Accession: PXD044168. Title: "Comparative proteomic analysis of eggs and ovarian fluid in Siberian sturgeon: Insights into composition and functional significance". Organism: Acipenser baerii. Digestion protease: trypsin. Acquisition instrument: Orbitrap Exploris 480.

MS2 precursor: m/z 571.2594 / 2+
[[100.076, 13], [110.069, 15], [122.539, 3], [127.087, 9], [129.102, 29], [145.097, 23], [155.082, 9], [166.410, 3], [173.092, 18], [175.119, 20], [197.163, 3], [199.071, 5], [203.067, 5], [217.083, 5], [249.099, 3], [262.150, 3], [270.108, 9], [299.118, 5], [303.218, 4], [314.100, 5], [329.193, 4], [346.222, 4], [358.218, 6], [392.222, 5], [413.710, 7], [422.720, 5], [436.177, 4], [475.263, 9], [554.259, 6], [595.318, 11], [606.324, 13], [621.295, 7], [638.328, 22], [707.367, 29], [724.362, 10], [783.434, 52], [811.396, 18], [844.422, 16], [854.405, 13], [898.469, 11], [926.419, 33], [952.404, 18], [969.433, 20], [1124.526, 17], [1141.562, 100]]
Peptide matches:
#1 ATDSEYEK[+43.0058]R	probable
PTMs: carbamylation on K8 | Elemental formula: C46H72N14O20 | Calculated mass: 1140.5047 Da | Backbone bonds with an ion: 6 of 8 | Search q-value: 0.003 | Protein match: Vitellogenin (EOD39_12989, A0A662YPP2) | Location: 270-278 | Precursor neutral mass: 1140.504 Da | Residues whose order the peaks leave open: A1-T2, S4-E5
Peak annotations:
145.097 a2
155.082 b2-H2O
173.092 b2
175.119 y1
270.108 b3-H2O
329.193 y2-NH3
346.222 y2
475.263 y3
621.295 y4-NH3
638.328 y4
854.405 y6
952.404 y7-NH3
969.433 y7